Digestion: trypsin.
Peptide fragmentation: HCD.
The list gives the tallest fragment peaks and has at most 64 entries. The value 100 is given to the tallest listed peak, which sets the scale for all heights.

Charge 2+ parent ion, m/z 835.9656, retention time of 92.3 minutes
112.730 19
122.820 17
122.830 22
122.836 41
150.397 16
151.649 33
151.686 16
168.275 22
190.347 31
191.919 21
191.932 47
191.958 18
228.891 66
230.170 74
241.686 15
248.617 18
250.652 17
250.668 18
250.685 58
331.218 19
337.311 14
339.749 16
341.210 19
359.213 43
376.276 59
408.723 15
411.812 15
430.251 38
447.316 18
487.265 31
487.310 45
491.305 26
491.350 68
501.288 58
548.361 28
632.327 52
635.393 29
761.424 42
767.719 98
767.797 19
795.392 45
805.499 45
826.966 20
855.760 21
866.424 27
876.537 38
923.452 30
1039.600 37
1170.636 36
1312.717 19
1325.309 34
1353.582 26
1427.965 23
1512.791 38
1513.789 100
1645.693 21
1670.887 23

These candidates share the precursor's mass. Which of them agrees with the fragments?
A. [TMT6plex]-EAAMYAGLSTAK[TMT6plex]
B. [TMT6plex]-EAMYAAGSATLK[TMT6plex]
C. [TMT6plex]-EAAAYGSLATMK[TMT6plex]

[TMT6plex]-EAAMYAGLSTAK[TMT6plex], listed as A. In terms of matched b and y ions, the counts are 16 for A, 9 for B and 6 for C.

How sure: high, 99%
Labelled peaks:
whole tag	230.17
a1	331.22
b1	359.21
y1	376.28
b2	430.25
y2	447.32
b3	501.29
y3	548.36
b4	632.33
y4	635.39
b5	795.39
y6	805.50
prec-18^2	826.97
b6	866.42
y7	876.54
b7	923.45
y8	1039.60
y9	1170.64
y11	1312.72